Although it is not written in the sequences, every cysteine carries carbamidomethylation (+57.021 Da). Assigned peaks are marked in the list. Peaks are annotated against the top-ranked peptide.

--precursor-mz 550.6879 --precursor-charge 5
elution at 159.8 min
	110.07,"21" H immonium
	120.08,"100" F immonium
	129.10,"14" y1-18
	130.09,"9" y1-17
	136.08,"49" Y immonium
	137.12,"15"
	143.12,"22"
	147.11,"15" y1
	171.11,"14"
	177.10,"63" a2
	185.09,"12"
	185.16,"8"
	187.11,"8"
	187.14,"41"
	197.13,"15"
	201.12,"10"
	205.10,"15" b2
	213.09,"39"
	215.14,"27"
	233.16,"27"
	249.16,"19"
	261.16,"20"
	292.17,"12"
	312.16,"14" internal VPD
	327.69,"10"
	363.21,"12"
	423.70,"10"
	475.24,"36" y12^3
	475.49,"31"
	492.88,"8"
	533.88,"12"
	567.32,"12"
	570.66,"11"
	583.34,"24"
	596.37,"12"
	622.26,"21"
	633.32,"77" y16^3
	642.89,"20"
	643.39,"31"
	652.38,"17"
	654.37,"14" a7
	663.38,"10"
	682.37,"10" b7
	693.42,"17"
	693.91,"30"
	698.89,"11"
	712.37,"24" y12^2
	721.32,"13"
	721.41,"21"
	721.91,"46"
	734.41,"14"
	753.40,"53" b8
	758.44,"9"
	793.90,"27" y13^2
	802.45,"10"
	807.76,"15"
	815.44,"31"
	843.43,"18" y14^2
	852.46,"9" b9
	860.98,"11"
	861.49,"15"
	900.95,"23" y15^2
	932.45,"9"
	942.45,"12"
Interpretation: GFGHIGIAVPDVYSACKRFEELGVK
Confidence: 0.90
Mods: only the fixed ones | Calculated monoisotopic mass: 2748.4058 Da | Protein: Lactoylglutathione lyase (GLO1, Q04760)

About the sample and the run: The sample analysed here came from Homo sapiens. Sample details: material: prostate tissue (FFPE radical prostatectomy); extract: whole cell protein extract, SAX fractionated; method: Super-SILAC spike-in reference, Q Exactive. Protein digestion was performed with trypsin. Fragment ions were generated by HCD.